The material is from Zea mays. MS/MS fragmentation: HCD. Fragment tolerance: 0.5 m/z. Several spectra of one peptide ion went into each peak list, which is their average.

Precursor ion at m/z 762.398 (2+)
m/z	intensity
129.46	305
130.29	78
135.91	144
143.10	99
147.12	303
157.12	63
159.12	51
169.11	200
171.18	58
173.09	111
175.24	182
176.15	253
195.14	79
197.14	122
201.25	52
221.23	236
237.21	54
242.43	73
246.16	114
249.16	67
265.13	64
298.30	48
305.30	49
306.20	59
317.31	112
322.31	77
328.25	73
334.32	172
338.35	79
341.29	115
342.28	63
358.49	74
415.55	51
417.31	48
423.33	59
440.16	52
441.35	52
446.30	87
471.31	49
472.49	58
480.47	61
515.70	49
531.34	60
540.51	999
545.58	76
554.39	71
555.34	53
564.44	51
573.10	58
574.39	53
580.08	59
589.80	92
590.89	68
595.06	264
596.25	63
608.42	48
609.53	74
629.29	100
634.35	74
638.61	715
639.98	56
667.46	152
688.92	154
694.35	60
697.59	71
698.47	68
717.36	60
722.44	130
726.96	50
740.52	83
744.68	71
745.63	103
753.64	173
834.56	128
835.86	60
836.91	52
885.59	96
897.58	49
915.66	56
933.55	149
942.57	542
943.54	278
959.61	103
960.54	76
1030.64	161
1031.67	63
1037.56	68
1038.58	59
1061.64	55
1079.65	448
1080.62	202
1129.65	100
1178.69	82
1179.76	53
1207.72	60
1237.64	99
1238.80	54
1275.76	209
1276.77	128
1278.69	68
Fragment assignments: y1 +K 147.12, y2 +V 246.16, y3 +A 317.31, y4 +E 446.30, y5 +Y 609.53, y6 +L 722.44, y7 +Y 885.59, y8 +G 942.57, y9 +H 1079.65, y9++ 540.51, y10 +V 1178.69, y10++ 589.80, y11 +P 1275.76, y11++ 638.61, y12++ +T 688.92, b2 +FT 249.16, b8 915.66, b10 +YE 1207.72, b11 +A 1278.69, y9-H2O 1061.64, b3-H2O 328.25, b5-H2O 564.44, b8-H2O 897.58, a2 221.23, a4 417.31, a5 554.39, parent-H2O++ 753.64, y8 isotope 943.54, y9 isotope 1080.62, y10 isotope 1179.76, y11 isotope 1276.77
Likeliest peptide: FTPVHGYLYEAVK 0.99
Mods: none | Calculated monoisotopic mass: 1522.7820 Da | Cleavages seen: 12 of 12 | Residues whose order the peaks leave open: none